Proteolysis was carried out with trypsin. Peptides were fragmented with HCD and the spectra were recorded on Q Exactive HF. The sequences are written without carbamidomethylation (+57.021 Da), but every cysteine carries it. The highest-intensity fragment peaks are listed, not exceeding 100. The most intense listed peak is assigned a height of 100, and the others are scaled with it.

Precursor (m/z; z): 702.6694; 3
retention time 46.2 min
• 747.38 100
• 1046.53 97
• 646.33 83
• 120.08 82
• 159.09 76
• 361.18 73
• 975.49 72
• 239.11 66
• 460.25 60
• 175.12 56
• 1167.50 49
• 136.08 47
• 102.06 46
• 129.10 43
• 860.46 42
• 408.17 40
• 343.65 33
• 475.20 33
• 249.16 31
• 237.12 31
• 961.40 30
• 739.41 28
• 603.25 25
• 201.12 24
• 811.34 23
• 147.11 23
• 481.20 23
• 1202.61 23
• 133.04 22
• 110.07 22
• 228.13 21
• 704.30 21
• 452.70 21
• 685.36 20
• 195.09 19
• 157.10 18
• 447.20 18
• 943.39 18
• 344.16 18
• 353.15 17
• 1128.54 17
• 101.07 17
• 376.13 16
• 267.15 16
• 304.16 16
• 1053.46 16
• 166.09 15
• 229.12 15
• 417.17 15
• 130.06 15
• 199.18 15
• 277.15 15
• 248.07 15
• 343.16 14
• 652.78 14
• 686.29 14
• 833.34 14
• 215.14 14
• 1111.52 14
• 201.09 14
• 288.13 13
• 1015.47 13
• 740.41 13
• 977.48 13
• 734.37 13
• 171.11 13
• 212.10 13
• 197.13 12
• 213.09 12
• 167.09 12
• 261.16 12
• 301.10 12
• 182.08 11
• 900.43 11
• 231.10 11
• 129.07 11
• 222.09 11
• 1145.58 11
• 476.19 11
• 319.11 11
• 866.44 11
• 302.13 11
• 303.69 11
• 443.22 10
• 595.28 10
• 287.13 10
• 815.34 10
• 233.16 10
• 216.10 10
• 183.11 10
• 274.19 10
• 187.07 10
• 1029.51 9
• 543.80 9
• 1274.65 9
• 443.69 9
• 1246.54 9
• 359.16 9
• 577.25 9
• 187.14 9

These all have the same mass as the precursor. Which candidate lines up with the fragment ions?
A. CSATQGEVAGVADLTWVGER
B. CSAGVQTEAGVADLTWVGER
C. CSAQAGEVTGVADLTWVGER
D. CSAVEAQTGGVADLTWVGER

Result: B, CSAGVQTEAGVADLTWVGER. Number of matched b and y ions: 16 for A, 20 for B, 15 for C and 15 for D.

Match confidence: 0.99
Peak labels:
101.07 immonium Q
102.06 immonium E
129.07 internal AG
129.10 internal GV-CO
133.04 a1
157.10 internal GV
159.09 immonium W
171.11 internal VA
175.12 y1
187.07 internal AD
187.14 internal LT-CO
197.13 internal LT-H2O
201.09 internal EA
201.12 internal DL-CO
213.09 internal TE-H2O
215.14 internal LT
216.10 internal SAG
228.13 internal VQ
229.12 internal DL
231.10 internal TE
248.07 b2
287.13 y2-NH3
288.13 internal TW
301.10 b3-H2O
302.13 internal TEA
304.16 y2
319.11 b3
343.16 internal GVAD
344.16 y3-NH3
359.16 internal QTE
361.18 y3
376.13 b4
443.22 y4-NH3
447.20 a5
460.25 y4
475.20 b5
603.25 b6
646.33 y5
686.29 b7-H2O
704.30 b7
747.38 y6
815.34 b8-H2O
833.34 b8
860.46 y7
943.39 b10-H2O
961.40 b10
975.49 y8
1046.53 y9
1145.58 y10
1202.61 y11
1246.54 b13